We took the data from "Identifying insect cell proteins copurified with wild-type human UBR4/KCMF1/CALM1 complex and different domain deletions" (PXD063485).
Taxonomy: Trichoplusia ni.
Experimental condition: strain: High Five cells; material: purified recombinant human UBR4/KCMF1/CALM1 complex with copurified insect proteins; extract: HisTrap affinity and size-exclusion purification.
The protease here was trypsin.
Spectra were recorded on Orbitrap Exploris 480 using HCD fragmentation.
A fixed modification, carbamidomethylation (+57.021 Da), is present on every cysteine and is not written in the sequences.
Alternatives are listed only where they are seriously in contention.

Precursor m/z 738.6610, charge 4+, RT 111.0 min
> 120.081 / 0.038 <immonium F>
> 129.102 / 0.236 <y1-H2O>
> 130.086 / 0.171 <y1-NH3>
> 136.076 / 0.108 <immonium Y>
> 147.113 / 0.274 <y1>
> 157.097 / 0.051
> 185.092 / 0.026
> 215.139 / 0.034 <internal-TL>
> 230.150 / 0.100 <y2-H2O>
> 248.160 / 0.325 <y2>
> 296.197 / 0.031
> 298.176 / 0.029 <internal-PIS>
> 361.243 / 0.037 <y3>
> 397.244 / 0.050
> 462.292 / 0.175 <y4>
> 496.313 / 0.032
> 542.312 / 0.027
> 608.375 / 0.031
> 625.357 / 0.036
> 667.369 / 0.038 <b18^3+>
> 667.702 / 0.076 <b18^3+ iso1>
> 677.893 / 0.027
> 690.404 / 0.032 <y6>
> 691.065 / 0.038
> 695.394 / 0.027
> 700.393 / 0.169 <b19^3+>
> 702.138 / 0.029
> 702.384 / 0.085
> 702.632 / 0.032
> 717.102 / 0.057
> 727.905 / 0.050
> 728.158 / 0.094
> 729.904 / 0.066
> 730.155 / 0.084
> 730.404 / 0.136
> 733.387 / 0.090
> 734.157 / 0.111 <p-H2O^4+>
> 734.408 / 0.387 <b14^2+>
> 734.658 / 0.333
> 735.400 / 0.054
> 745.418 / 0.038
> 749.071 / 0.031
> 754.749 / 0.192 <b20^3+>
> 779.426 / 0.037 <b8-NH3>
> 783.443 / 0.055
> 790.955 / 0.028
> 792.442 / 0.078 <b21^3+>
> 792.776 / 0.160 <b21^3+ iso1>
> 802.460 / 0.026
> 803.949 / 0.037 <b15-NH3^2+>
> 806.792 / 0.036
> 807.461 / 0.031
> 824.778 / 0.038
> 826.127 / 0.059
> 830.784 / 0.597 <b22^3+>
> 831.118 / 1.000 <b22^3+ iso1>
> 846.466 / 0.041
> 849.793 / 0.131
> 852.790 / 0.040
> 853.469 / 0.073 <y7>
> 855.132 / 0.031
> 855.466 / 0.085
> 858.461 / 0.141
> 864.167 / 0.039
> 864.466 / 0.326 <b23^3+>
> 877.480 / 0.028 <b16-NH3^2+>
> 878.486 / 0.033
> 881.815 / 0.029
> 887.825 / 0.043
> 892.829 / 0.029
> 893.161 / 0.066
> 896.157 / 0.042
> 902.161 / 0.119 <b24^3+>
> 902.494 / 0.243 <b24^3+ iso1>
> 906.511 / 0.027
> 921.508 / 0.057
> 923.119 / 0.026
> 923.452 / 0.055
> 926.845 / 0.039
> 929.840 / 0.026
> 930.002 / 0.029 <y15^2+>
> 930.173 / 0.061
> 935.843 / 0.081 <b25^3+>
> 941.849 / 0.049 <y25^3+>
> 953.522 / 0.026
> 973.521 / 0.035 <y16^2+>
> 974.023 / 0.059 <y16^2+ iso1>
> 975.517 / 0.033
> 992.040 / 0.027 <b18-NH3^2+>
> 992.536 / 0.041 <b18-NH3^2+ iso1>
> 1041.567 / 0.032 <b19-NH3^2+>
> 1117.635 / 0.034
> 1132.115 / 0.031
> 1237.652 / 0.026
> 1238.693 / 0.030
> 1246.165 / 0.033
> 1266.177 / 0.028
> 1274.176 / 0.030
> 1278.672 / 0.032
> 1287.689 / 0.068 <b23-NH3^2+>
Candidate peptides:
  QGGARRGLPISFLNRFTQVYIDTLTK (0.90)
Formula: C133H215N39O37
Theoretical neutral mass: 2950.6141 Da
Backbone bonds with an ion: 12 of 25
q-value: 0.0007
Taxon: Trichoplusia ni
Precursor neutral mass: 2950.615 Da
Order not shown by the fragments: G2-I10, F12-N14, R15-Q18